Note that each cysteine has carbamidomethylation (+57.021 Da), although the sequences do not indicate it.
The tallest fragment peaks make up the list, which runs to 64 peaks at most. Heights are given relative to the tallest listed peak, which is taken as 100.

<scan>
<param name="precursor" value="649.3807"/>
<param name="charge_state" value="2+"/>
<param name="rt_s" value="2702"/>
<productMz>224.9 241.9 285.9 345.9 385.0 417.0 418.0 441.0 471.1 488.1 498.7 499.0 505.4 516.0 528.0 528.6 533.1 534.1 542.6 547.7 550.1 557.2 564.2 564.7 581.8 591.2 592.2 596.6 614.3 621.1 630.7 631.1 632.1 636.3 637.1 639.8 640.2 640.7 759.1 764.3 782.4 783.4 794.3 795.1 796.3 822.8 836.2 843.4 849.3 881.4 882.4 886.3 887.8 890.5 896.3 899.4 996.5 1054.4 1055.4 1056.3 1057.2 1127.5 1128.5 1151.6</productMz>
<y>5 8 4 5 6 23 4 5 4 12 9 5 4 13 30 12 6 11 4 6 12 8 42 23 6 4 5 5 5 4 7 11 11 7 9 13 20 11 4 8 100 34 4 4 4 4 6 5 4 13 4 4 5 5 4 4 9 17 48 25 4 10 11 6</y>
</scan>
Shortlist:
  AVMDVPKPVTLK, probability 0.99
Mods: none
Chemical formula: C59H104N14O16S
Theoretical neutral mass: 1296.7475 Da
Mass error: -0.5 ppm
Fragment ions: y7+ (782.4) | y10++ (564.2) | y7+ isotope (783.4) | b4+ (417.0) | precursor-H2O++ (640.2) | y8+ (881.4) | b5+ (516.0) | a5+ (488.1) | y10+ (1127.5) | y9++ (498.7) | y9+ (996.5) | y5+ (557.2) | y7-H2O+ (764.3) | b11+ (1151.6) | b4+ isotope (418.0) | y8+ isotope (882.4)

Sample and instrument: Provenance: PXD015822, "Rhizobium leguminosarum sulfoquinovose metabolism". The analysed material came from Rhizobium cf. leguminosarum. Experimental condition: material: whole cell lysate; treatment: sulfoquinovose. The digestion used trypsin. Instrument used: LTQ Orbitrap Elite. Fragmentation used: CID. MS2 resolution: low (0.5 m/z tolerance).